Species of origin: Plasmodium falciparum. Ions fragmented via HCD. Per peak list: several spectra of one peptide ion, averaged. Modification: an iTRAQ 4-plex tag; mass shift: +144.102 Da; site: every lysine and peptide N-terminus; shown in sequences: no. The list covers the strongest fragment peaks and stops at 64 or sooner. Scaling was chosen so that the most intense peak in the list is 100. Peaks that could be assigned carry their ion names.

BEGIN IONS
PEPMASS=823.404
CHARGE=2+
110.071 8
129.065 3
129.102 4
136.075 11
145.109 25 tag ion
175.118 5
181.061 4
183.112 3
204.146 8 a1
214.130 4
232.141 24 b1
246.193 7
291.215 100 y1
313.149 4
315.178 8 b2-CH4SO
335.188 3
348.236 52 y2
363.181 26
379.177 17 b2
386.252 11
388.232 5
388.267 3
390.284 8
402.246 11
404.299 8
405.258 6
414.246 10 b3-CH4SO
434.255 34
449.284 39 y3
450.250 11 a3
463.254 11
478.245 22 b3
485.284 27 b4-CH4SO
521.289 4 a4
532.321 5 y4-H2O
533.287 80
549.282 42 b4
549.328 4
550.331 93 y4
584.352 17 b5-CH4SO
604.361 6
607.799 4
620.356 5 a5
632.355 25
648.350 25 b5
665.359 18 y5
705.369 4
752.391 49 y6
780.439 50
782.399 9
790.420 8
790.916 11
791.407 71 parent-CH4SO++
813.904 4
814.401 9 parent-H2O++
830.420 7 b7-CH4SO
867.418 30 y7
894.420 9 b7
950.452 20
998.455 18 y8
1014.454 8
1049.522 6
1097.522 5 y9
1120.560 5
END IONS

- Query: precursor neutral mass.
  Evaluating 2 × (m/z − 1.00728) gives 1644.793 Da.

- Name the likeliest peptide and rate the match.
  SM[Oxidation]VAVMDSDTTGK
Confidence: 0.99

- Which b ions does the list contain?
  b1, b2, b3, b4, b5 and b7.

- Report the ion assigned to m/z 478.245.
  For m/z 478.245, the assignment is b3: the first 3 residues (SMV), charge 1+.